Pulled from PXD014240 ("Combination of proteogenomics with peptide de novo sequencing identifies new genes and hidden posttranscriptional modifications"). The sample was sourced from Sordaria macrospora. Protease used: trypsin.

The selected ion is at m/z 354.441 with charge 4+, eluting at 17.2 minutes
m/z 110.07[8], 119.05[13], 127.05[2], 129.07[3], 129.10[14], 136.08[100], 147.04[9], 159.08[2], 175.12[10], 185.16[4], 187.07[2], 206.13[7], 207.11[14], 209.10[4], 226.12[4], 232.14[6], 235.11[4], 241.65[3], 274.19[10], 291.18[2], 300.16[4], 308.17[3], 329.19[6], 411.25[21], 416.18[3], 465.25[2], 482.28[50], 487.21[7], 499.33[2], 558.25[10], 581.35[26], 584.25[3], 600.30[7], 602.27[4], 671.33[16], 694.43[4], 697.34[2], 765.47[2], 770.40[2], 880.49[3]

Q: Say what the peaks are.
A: 136.08 Imm-Y, 482.28 y4+, 581.35 y5+, 411.25 y3+, 207.11 a2+, 175.12 y1+, 274.19 y2+, 110.07 Imm-H, 206.13 y3++, 300.16 internal DAL, 235.11 b2+, 694.43 y6+, 209.10 internal AH, 880.49 y8+, 308.17 internal VAH, 416.18 internal GDKD, 241.65 y4++, 129.07 internal AG, 187.07 internal DA, 159.08 internal DA-CO, 465.25 y4-NH3+, 291.18 y5++, 765.47 y7+

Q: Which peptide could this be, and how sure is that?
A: YAGDKDALVAHVR
Match probability: 99%
Runners-up: none

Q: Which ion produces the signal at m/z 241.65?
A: m/z: 241.65 | Ion: y4++ | Description: the last 4 residues (AHVR), charge 2+

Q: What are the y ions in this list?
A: y1, y2, y3, y4, y5, y6, y7 and y8.

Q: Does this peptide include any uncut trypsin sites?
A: Missed cleavages: 1; C-terminal to K5.